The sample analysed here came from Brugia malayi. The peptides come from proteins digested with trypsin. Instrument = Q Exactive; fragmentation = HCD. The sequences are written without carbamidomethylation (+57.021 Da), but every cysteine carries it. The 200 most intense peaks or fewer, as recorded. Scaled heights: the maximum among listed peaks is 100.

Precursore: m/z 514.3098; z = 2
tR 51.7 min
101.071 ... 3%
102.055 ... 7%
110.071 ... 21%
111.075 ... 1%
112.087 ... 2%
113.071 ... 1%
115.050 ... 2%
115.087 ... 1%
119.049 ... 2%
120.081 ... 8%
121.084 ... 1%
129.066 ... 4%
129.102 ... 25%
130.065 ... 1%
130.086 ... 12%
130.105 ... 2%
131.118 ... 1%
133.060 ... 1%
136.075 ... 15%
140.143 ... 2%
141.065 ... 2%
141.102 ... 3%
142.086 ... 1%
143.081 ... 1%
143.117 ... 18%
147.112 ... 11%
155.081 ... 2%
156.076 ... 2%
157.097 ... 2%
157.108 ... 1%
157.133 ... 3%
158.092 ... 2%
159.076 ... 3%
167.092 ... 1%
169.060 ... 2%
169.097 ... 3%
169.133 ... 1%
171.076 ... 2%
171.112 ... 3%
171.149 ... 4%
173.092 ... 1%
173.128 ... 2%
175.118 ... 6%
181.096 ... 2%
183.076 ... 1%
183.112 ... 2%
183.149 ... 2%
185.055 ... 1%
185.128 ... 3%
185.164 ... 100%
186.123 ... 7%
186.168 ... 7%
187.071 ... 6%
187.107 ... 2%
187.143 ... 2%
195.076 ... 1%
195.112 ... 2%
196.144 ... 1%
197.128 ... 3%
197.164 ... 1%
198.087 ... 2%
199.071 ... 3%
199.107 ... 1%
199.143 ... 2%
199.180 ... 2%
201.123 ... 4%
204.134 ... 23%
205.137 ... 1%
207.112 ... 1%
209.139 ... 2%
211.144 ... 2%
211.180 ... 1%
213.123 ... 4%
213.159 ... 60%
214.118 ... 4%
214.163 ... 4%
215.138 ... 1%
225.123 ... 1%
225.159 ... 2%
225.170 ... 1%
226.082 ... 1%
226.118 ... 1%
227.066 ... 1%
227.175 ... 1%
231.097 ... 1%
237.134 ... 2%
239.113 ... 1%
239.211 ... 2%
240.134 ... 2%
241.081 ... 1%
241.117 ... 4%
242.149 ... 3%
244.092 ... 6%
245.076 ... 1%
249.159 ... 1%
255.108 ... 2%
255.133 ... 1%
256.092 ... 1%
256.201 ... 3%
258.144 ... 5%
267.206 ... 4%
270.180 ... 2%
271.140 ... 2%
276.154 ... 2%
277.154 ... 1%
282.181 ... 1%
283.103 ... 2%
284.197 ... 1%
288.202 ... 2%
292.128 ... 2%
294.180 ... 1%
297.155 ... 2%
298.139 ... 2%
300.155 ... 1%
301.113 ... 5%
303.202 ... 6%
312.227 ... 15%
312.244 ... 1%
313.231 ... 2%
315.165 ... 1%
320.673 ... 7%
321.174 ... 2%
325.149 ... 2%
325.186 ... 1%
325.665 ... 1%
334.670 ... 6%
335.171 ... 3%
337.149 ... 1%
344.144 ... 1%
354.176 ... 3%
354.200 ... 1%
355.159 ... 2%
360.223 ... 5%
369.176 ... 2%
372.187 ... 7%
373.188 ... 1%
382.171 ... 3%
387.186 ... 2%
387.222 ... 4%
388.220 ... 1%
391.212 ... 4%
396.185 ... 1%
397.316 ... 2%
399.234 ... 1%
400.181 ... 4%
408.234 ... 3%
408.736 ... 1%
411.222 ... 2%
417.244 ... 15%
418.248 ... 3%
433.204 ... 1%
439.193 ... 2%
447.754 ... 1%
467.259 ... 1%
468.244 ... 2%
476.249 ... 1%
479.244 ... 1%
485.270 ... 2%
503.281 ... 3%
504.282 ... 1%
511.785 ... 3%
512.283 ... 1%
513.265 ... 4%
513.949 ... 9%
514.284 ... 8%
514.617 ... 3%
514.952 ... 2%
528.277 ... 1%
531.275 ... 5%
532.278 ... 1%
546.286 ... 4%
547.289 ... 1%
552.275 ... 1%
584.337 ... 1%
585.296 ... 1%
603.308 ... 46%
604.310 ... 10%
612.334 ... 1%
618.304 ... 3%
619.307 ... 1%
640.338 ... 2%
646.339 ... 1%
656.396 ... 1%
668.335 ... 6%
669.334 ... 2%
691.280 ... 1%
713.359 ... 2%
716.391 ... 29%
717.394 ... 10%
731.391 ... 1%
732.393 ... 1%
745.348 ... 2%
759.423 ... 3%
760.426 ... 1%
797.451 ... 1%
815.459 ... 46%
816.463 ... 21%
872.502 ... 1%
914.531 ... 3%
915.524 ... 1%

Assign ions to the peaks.
147.11 is y1 +K, 204.13 is y2 +G, 303.20 is y3 +V, 360.22 is y4 +G, 417.24 is y5 +G, 546.29 is y6 +E, 603.31 is y7 +G, 716.39 is y8 +I, 815.46 is y9 +V, 408.23 is y9^2+, 914.53 is y10 +V, 213.16 is b2 +LV, 312.23 is b3 +V, 129.10 is y1-H2O, 130.09 is y1-NH3, 186.12 is y2-H2O, 187.11 is y2-NH3, 528.28 is y6-H2O, 585.30 is y7-H2O, 797.45 is y9-H2O, 185.16 is a2, 115.05 is GG internal, 143.12 is IG-CO internal, 157.10 is GV internal, 159.08 is GE-CO internal, 169.06 is GE-H2O internal, 171.11 is IG internal, 171.15 is VV-CO internal, 187.07 is GE internal, 199.14 is VV internal, 214.12 is GGV internal, 226.08 is GEG-H2O internal, 244.09 is GEG internal, 270.18 is VIG internal, 271.14 is GGVG internal, 300.16 is IGE internal, 301.11 is GEGG internal, 102.06 is E immonium, 130.11 is y1-H2O iso1, 186.17 is a2 iso1, 205.14 is y2 iso1, 214.16 is b2 iso1, 313.23 is b3 iso1, 408.74 is y9^2+ iso1, 418.25 is y5 iso1, 547.29 is y6 iso1, 604.31 is y7 iso1, 717.39 is y8 iso1, 816.46 is y9 iso1

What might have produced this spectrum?
LVVIGEGGVGK (prob. 0.99)

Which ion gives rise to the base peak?
The ion a2 accounts for m/z 185.164: the first 2 residues (LV), charge 1+, minus CO.

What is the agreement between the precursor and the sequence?
Referenced to the computed m/z of 514.3109, the error is -2.2 ppm.

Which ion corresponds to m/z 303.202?
That's y3 at m/z 303.202, in other words the last 3 residues (VGK), charge 1+.